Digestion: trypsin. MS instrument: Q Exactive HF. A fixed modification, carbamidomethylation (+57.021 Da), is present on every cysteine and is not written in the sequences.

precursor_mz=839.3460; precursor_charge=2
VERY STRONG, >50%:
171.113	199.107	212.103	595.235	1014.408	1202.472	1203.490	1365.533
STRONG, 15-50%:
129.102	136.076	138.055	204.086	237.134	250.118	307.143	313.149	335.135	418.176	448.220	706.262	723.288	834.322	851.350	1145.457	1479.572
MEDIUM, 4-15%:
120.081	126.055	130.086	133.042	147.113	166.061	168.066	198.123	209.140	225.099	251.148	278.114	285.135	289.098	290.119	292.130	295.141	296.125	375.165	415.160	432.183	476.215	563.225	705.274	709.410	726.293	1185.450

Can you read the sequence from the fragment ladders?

The neutral mass calculated from the precursor m/z 839.3460 and charge 2+ is 1676.677 Da.

Here is the y series, read from the C-terminus and starting from water plus a proton (19.018):
y1 147.113: +128.095 = K
y2 307.143: +160.030 = C(+57.02)
y4 595.235: +288.092 = a gap (could be C(+57.02) + Q, in either order)
y5 723.288: +128.053 = Q
y6 851.350: +128.062 = Q
y7 1014.408: +163.058 = Y
y8 1145.457: +131.049 = M
y9 1202.472: +57.015 = G
y10 1365.533: +163.061 = Y
y11 1479.572: +114.039 = N
Gap between the last y ion and the whole peptide (MH+): 198.11 = a gap (could be P + T, in either order)

b series, read from the N-terminus, starting from a proton (1.007):
b2 199.107: +198.100 = a gap (could be P + T, in either order)
b3 313.149: +114.042 = N
b4 476.215: +163.066 = Y

Reading, N- to C-terminus: [gap 198.100]NYGMYQQ[gap 288.092]CK (unresolved stretches are given as masses).

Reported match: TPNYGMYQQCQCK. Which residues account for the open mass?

The gap of 198.100 is TP, calculated 198.100.
The gap of 288.092 is C[Carbamidomethyl]Q, calculated 288.089.
The peptide's calculated mass is 1676.675 Da.

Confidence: near certain
Ion assignments:
- y1, 147.113
- y2, 307.143
- y4, 595.235
- y5, 723.288
- y6, 851.350
- y7, 1014.408
- y8, 1145.457
- y9, 1202.472
- y10, 1365.533
- y11, 1479.572
- b2, 199.107
- b3, 313.149
- b4, 476.215
- y1-H2O, 129.102
- y1-NH3, 130.086
- y2-NH3, 290.119
- y3-NH3, 418.176
- y5-NH3, 706.262
- y6-NH3, 834.322
- y9-NH3, 1185.450
- b3-H2O, 295.141
- b3-NH3, 296.125
- a2, 171.113
- a4, 448.220
- internal PN, 212.103
- internal NY-CO, 250.118
- internal NY, 278.114
- internal QC, 289.098
- internal YQ, 292.130
- internal NYG, 335.135
- internal PNY, 375.165
- internal PNYGM, 563.225
- internal PNYGMY, 726.293
- Imm-C(cam), 133.042
- Imm-Y, 136.076